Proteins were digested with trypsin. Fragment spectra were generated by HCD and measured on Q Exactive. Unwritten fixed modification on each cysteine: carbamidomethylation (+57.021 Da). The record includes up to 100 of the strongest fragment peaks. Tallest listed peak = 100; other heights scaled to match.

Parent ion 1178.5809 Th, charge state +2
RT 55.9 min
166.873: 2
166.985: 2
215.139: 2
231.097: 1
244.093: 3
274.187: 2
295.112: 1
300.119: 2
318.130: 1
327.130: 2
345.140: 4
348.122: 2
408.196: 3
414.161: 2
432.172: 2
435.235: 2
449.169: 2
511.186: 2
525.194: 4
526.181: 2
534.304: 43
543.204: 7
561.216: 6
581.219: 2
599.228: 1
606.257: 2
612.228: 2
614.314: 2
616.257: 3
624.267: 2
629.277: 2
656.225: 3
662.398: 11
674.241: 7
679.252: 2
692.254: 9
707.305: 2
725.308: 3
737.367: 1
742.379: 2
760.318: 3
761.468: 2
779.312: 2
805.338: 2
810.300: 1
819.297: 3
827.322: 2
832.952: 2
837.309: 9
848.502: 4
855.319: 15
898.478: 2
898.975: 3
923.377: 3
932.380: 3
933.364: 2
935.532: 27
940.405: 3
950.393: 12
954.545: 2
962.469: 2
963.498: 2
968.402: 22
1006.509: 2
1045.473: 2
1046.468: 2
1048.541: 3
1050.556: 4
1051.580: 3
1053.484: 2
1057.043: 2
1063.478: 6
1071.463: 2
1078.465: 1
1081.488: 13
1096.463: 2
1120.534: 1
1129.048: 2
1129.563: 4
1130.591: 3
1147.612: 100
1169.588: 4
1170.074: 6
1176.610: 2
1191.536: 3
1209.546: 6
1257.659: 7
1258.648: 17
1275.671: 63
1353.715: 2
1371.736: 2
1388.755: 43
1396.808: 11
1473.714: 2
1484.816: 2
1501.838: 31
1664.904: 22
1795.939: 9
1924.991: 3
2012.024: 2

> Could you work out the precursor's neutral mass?
Taking the proton mass 1.00728 off the m/z and then multiplying by 2 gives 2355.147 Da.

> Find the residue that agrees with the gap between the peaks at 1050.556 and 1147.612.
It works out to 97.056, which fits proline (P) (residue mass 97.053).

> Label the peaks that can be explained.
274.187: y2
534.304: y4
662.398: y5
761.468: y6
848.502: y7
935.532: y8
1050.556: y9
1147.612: y10
1275.671: y11
1388.755: y12
1501.838: y13
1664.904: y14
832.952: y14++
1795.939: y15
898.478: y15++
1924.991: y16
2012.024: y17
1006.509: y17++
1057.043: y18++
244.093: b3
345.140: b4
432.172: b5
561.216: b6
692.254: b7
855.319: b8
968.402: b9
1081.488: b10
1209.546: b11
1130.591: y10-NH3
1257.659: y11-H2O
1258.648: y11-NH3
1371.736: y12-NH3
1484.816: y13-NH3
327.130: b4-H2O
414.161: b5-H2O
543.204: b6-H2O
674.241: b7-H2O
837.309: b8-H2O
950.393: b9-H2O
1063.478: b10-H2O
1191.536: b11-H2O
827.322: a8
940.405: a9
1170.074: parent-NH3++
231.097: internal ET
295.112: internal MY
300.119: internal PDS
318.130: internal ETS
348.122: internal SEM
408.196: internal MYL
449.169: internal TSEM
511.186: internal SEMY
614.314: internal PDSSVK
898.975: y15++ 13C

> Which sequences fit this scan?
GGETSEMYLIQPDSSVKPYRV
Confidence: very strong
Other possibilities: none